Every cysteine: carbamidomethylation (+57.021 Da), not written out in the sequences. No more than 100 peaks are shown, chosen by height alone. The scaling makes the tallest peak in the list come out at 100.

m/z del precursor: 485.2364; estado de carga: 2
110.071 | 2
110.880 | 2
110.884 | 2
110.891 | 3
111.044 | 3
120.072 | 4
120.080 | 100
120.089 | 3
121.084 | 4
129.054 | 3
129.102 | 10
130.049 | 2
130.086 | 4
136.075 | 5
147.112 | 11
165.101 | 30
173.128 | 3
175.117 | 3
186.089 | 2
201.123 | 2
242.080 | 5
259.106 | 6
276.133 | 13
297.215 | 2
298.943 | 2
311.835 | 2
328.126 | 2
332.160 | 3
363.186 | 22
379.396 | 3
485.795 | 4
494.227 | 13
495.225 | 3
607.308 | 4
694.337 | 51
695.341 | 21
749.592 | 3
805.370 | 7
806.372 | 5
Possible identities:
1. FQSLMSEK	0.99
Modified residues: none
Formula: C42H68N10O14S
Calculated monoisotopic mass: 968.4637 Da
Precursor mass error: -5.6 ppm
Share of listed intensity explained: 75%
Bonds covered: 5 of 7
Taxon: Homo sapiens
Peaks accounted for:
120.080 → Imm-F
121.084 → Imm-F isotope
129.102 → y1-H2O
130.086 → y1-NH3
147.112 → y1
173.128 → SL-CO internal
201.123 → SL internal
259.106 → b2-NH3
276.133 → b2
332.160 → SLM internal
363.186 → y3
494.227 → y4
607.308 → y5
694.337 → y6
695.341 → y6 isotope
805.370 → y7-NH3
806.372 → y7-NH3 isotope

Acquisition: Sample: Homo sapiens. Digestion was done with trypsin. Fragmentation mode: HCD.